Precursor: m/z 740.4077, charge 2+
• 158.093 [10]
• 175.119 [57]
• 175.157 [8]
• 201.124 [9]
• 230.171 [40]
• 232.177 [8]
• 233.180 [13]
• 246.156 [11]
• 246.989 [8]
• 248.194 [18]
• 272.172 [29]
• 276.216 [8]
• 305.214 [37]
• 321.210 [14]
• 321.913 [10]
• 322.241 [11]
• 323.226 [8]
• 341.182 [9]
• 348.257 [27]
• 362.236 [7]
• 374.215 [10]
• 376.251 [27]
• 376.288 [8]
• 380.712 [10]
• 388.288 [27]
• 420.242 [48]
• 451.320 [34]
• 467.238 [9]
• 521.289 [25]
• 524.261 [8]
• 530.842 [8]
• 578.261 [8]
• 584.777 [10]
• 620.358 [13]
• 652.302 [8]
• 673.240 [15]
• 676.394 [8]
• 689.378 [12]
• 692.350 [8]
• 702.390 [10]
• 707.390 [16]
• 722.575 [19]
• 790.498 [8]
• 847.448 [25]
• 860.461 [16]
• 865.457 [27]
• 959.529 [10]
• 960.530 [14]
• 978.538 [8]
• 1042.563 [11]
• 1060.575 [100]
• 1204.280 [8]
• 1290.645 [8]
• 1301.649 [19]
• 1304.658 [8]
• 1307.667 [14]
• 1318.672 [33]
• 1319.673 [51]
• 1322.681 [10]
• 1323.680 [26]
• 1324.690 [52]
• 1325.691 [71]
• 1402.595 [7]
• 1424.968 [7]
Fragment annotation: 175.119 y1 +R; 246.156 y2 +A; 374.215 y3 +Q; 702.390 y6 +SLQ; 860.461 y8 +SA; 959.529 y9 +V; 1060.575 y10 +T; 420.242 b1 +(+304.21)-D; 521.289 b2 +T; 620.358 b3 +V; 707.390 b4 +S; 865.457 b6 +AS; 978.538 b7 +L; 158.093 y1-NH3; 1042.563 y10-H2O; 689.378 b4-H2O; 847.448 b6-H2O; 960.530 b7-H2O; 305.214 intact tag
Best match: (+304.21)-DTVSASLQQAR
Confidence: confident, 99%
Competing matches: n/a
Theoretical neutral mass: 1478.8014 Da
Intensity explained: 38%
Measured neutral mass: 1478.801 Da
Order not shown by the fragments: none

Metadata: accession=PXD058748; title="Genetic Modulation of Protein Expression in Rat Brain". The sample originates from Rattus norvegicus. Conditions of this sample: material: whole brain. Protein cleavage by trypsin. MS instrument: Orbitrap Fusion | fragmentation: HCD.